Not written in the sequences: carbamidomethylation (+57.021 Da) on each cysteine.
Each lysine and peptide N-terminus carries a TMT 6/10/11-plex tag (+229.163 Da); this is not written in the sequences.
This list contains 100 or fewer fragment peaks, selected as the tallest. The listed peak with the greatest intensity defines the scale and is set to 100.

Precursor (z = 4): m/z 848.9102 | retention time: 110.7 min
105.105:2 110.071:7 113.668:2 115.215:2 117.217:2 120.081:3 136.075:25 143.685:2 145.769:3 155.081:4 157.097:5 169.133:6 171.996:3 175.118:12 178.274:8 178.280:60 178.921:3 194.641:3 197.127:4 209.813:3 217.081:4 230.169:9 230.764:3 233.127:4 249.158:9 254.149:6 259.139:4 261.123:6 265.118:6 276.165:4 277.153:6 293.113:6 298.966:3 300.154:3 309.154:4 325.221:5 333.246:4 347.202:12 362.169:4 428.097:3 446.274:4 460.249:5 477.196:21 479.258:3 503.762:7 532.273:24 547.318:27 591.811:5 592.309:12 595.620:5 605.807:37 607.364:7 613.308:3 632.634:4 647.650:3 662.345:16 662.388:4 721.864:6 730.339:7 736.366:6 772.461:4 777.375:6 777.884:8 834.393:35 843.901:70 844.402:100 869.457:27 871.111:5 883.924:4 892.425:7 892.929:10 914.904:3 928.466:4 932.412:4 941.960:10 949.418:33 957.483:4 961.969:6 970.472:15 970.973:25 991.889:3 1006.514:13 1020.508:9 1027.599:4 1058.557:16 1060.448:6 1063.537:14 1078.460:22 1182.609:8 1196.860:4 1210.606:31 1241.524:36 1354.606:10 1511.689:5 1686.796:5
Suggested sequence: TYIFDHGFPYTDPVGVLYEDGDDTVATR (almost certain, 99%)
Modifications: only the fixed ones; Monoisotopic mass: 3391.6088 Da; Intensity explained: 74%; Bonds covered: 21 of 27; Source protein: Phosphatidylcholine-sterol acyltransferase (SLC12A4, A0A8C0SJ23); Order not shown by the fragments: T1-I3, F4-D5, P9-D12
Peaks accounted for: imm(H) 110.071, imm(F) 120.081, imm(Y) 136.075, int. VG 157.097, int. PV-CO 169.133, y1 175.118, int. PV 197.127, int. TD 217.081, intact tag 230.169, int. PY-CO 233.127, int. YI-CO 249.158, int. PVG 254.149, y2-NH3 259.139, int. PY 261.123, int. YT 265.118, y2 276.165, int. YI 277.153, int. YE 293.113, y3 347.202, int. PYT 362.169, y4 446.274, int. PYTD 477.196, b6++ 503.762, b7++ 532.273, y5 547.318, b8++ 605.807, b3 607.364, y6 662.345, y7 777.375, y8 834.393, b12++ 843.901, p-H2O++++ 844.402, b5 869.457, b13++ 892.425, b13++ 13C 892.929, b14++ 941.960, y9 949.418, b15++ 970.472, b15++ 13C 970.973, b6 1006.514, y10-H2O 1060.448, b7 1063.537, y10 1078.460, a8 1182.609, b8 1210.606, y11 1241.524, y12 1354.606, b12 1686.796

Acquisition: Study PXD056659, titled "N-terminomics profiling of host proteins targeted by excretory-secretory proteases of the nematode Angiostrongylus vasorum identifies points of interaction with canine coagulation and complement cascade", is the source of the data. Species in the dataset: Canis lupus familiaris and Angiostrongylus vasorum. Sample details: material: serum; health: healthy; tmt channels: Angiostrongylus vasorum ESP-treated and PBS control, 5 dogs each; extract: post-polymer N-terminal peptides (TAILS). The digestion used trypsin. Fragmentation was carried out by HCD, with Orbitrap Fusion Lumos as the instrument.